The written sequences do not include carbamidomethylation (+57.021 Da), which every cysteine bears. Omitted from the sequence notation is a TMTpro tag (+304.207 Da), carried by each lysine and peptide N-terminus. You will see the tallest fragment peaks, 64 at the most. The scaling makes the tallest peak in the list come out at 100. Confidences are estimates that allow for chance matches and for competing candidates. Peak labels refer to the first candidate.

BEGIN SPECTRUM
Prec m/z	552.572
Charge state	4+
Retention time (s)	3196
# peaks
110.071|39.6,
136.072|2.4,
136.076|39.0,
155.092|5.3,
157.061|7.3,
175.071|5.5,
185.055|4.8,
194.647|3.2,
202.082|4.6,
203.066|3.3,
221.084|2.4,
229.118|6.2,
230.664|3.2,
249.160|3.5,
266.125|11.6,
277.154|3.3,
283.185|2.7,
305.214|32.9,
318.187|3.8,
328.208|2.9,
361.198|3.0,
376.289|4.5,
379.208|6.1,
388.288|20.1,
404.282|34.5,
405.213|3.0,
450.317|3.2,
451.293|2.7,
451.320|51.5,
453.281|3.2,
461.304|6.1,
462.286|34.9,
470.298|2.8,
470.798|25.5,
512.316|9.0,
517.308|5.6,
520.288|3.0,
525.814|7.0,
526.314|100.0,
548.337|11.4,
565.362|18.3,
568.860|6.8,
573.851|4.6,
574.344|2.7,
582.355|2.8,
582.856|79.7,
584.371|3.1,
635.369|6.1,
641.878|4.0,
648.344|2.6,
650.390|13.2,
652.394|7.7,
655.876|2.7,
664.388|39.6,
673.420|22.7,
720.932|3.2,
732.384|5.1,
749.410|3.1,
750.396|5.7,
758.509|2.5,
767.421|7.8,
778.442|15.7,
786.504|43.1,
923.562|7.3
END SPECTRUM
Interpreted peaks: b7++ (526.314), b8++ (582.856), y1 (451.320), b5 (786.504), immonium H (110.071), b9++ (664.388), immonium Y (136.076), b6++ (462.286), b1 (404.282), tag ion (305.214), b4 (673.420), y2 (565.362), b11++ (778.442), internal HQ (266.125), y2-NH3 (548.337), y4 (767.421), y3 (652.394), b6 (923.562), internal LD (229.118), y3-NH3 (635.369), internal IHQ (379.208), y4-NH3 (750.396), b7-H2O++ (517.308), internal DS-CO (175.071), internal DS-H2O (185.055), b8-H2O++ (573.851), internal SN (202.082), a1 (376.289), y3-NH3++ (318.187), internal LY-CO (249.160), internal LY (277.154), internal DS (203.066), b10++ (720.932), b6-H2O++ (453.281), y4-H2O (749.410), b3-H2O (584.371), internal PTAIH (520.288), internal QLY (405.213), y2++ (283.185), b9-NH3++ (655.876), b8-NH3++ (574.344), internal PTAIHQ (648.344), a5 (758.509)
Best match: VPTAIHQLYLDSNK
Match confidence: 99%
Close rivals: none close
PTMs: only the fixed ones | Matched intensity: 83% | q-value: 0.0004 | Protein's organism: Homo sapiens | Order taken from the database: P2-A4

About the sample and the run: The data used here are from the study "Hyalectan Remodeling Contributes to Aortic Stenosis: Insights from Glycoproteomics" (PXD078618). The material is from Homo sapiens. Guanidine HCl extracts of valve leaflets; reduction, alkylation, trypsin/LysC digestion, C18 cleanup, TMTpro 16plex labelling, HILIC-Z glycopeptide enrichment into 16 fractions; nanoLC C18 on Orbitrap Ascend with HCD-alt-EThcD. The sample: material: aortic valve leaflet; extract: guanidine HCl extract, glycopeptide enriched (HILIC-Z); multiplexed groups: control valve, noncalcified and calcified regions of diseased valve, pooled reference. The peptides come from proteins digested with trypsin. Data were collected with HCD fragmentation on Orbitrap Ascend.